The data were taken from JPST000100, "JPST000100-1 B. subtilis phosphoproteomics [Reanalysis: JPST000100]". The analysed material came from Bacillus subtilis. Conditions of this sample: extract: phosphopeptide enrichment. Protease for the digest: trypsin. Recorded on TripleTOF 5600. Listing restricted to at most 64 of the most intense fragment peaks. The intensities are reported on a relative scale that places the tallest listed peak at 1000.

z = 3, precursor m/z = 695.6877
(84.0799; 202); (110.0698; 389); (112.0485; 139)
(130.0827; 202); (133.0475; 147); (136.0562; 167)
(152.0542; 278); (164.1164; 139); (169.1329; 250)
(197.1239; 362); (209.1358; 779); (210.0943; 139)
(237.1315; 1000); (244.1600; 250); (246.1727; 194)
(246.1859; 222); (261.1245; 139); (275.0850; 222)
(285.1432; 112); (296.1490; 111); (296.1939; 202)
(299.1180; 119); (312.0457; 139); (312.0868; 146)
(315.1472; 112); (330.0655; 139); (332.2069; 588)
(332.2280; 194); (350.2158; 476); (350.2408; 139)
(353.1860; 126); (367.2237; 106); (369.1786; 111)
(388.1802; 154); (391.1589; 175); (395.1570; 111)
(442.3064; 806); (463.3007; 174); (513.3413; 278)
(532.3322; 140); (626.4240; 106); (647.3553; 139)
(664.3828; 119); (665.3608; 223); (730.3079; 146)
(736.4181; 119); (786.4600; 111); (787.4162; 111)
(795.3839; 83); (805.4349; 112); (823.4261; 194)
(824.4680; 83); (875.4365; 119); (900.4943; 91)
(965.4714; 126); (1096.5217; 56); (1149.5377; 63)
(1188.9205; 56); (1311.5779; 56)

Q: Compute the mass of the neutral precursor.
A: 2084.041 Da, the result of (m/z minus 1.00728) times 3.

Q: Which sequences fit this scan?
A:
1. HVIISN[Deamidated]ASC[Carbamidomethyl]TTNC[Carbamidomethyl]LAPVVK (prob. 98%)

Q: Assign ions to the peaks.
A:
| m/z | ion |
|---|---|
| 84.0799 | immonium K-NH3 |
| 110.0698 | immonium H |
| 209.1358 | a2 |
| 237.1315 | b2 |
| 246.1859 | y2 |
| 296.1939 | internal PVV |
| 332.2069 | b3-H2O |
| 350.2158 | b3 |
| 442.3064 | y4 |
| 463.3007 | b4 |
| 513.3413 | y5 |
| 532.3322 | b5-H2O |
| 626.4240 | y6 |
| 647.3553 | b6-H2O |
| 665.3608 | b6 |
| 730.3079 | b13 2+ |
| 786.4600 | y7 |
| 805.4349 | b8-H2O |
| 823.4261 | b8 |
| 900.4943 | y8 |

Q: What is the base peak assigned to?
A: m/z 237.1315 is labelled b2, which refers to the first 2 residues (HV), charge 1+.